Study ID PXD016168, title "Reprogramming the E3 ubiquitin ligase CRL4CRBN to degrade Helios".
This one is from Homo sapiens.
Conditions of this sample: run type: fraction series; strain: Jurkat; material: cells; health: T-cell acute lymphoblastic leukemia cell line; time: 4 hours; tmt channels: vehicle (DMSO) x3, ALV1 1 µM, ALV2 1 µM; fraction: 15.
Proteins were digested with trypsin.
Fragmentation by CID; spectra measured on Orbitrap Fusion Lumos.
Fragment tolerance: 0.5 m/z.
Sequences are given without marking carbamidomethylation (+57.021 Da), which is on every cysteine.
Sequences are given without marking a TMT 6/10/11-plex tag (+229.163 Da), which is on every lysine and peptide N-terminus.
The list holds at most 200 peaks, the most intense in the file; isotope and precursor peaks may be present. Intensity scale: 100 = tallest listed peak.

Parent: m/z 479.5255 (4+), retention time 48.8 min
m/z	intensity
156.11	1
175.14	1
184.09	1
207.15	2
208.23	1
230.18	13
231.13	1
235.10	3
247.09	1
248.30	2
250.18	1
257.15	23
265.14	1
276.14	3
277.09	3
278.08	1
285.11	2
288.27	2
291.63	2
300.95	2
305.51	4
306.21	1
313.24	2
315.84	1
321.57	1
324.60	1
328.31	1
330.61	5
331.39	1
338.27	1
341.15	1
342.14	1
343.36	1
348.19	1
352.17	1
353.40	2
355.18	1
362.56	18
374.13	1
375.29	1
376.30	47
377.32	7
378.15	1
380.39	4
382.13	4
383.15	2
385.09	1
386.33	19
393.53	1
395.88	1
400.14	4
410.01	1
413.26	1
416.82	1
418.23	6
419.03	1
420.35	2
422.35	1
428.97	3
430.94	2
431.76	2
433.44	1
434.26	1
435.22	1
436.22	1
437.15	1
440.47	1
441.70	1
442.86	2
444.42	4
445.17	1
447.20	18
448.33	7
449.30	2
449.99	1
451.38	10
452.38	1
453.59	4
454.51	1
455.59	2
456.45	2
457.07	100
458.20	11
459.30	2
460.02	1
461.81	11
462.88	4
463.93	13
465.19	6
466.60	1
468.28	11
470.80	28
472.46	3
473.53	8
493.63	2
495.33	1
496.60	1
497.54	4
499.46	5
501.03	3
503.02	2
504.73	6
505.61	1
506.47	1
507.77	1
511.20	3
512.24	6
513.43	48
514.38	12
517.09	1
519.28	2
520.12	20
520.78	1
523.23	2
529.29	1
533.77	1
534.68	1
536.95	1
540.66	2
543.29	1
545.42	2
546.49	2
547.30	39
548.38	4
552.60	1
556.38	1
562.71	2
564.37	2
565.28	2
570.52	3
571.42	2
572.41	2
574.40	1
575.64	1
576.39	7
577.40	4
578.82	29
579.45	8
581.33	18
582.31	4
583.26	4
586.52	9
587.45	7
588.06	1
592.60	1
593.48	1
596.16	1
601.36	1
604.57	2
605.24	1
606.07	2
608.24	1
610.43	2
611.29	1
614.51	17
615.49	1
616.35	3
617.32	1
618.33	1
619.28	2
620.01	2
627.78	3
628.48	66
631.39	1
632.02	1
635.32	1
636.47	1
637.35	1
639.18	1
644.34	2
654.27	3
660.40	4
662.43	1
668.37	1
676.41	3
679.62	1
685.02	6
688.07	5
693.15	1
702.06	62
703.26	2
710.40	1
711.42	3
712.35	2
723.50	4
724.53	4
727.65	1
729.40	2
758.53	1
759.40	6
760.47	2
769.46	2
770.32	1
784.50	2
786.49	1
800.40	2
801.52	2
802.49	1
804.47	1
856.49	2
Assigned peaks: {"257.15": "y2++", "376.30": "y1", "377.32": "y1 isotope", "386.33": "y7+++", "418.23": "b2", "457.07": "y9+++", "513.43": "y2", "514.38": "y2 isotope", "519.28": "a3", "547.30": "b3", "548.38": "b3 isotope", "578.82": "b8++ or y7++", "628.48": "b9++", "644.34": "b4", "660.40": "y3", "702.06": "b10++"}
Proposed sequence: STEPDRLQVFHK
Probability correct: 99%
PTMs: only the fixed ones
Molecular formula: C80[13C]8H141N21[15N]2O24
Calculated monoisotopic mass: 1914.0729 Da
Precursor mass error: +0.0 ppm
Explained intensity: 46%
Source protein: Arginyl-tRNA--protein transferase 1 (ATE1, O95260)
Residues: 465-476
Species: Homo sapiens
Precursor neutral mass: 1914.073 Da
Order taken from the database: S1-T2, R6-V9